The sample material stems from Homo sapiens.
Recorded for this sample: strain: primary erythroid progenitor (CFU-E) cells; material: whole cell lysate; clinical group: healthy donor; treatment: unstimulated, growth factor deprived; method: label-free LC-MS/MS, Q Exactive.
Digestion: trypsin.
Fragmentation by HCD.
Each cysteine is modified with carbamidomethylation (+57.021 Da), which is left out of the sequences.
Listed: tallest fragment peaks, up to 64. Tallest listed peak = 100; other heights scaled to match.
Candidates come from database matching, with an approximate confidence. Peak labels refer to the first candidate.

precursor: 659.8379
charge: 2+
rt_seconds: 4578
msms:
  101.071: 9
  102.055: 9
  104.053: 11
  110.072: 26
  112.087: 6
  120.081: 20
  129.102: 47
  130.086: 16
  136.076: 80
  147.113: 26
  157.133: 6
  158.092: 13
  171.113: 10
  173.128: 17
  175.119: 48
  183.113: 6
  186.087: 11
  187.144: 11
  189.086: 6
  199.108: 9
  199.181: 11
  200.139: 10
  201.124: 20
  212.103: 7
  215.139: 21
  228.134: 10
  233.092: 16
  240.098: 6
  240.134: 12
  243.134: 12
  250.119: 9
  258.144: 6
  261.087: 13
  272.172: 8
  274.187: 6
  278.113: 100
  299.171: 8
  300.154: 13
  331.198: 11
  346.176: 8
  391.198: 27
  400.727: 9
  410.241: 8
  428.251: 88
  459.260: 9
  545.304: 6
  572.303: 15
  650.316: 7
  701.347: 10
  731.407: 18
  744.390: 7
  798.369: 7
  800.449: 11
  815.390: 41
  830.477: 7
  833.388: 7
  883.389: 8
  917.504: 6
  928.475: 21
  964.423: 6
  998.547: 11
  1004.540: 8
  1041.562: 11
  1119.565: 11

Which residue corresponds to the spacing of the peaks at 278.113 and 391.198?
The spacing comes out at 113.085. That corresponds to leucine or isoleucine (L/I), residue mass 113.084.

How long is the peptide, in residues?
Peptide length = 12 residues.

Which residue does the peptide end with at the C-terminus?
That is lysine (K).

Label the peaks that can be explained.
147.113 y1+ +K
331.198 y3+ +PS
428.251 y4+ +P
572.303 y6+ +GS
701.347 y7+ +E
815.390 y8+ +N
928.475 y9+ +I
1041.562 y10+ +L
278.113 b2+ +YN
391.198 b3+ +L
129.102 y1-H2O+
130.086 y1-NH3+
410.241 y4-H2O+
798.369 y8-NH3+
261.087 b2-NH3+
250.119 a2+
200.139 internal NL-CO
228.134 internal NL
102.055 E immonium
136.076 Y immonium

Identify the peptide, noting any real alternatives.
YNLINEGSPPSK (confidence 0.99)

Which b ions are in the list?
b2 and b3.

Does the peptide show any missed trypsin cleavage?
No missed sites.

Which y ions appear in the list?
y1, y3, y4, y6, y7, y8, y9 and y10.

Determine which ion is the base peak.
The ion b2+ accounts for m/z 278.113: the first 2 residues (YN), charge 1+.